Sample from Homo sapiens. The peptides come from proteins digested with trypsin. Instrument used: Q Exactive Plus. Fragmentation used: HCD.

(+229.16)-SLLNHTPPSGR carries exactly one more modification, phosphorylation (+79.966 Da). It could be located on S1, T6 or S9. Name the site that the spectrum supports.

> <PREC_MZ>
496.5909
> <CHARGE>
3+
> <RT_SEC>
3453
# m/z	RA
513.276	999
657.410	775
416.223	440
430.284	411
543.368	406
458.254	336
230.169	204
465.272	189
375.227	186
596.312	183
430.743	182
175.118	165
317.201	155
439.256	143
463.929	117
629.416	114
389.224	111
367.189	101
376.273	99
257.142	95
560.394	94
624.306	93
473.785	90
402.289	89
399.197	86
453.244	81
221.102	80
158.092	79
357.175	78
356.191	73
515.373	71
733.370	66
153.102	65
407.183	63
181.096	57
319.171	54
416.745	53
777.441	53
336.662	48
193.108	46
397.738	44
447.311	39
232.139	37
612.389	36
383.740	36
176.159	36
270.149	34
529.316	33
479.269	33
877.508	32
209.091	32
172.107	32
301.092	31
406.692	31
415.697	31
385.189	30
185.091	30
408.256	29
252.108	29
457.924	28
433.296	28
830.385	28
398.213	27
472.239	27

The signal assigned to y5++ at 257.142, y4+ at 416.223 and y5+ at 513.276 is compatible with T6 and not with S9. It is T6, and not S1, that fits b2+ at 430.284, b3+ at 543.368 and b4+ at 657.410. The modification sits at T6, so the peptide is (+229.16)-SLLNHT(+79.97)PPSGR.

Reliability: very high, 99%
Fragment matches: {"513.276": "y5+", "657.410": "b4+", "416.223": "y4+", "430.284": "b2+", "543.368": "b3+", "230.169": "tag ion", "596.312": "y6-H3PO4+", "175.118": "y1+", "317.201": "b1+", "439.256": "b6-H3PO4++", "463.929": "prec-H3PO4+++", "629.416": "a4+", "389.224": "b5-NH3++", "367.189": "y7-H3PO4++", "257.142": "y5++", "402.289": "a2+", "399.197": "y4-NH3+", "158.092": "y1-NH3+", "515.373": "a3+", "733.370": "y7-H3PO4+", "319.171": "y3+", "777.441": "b5-NH3+", "397.738": "b5++", "232.139": "y2+", "877.508": "b6-H3PO4+", "185.091": "internal PS", "252.108": "internal NH", "398.213": "y4-H2O+"}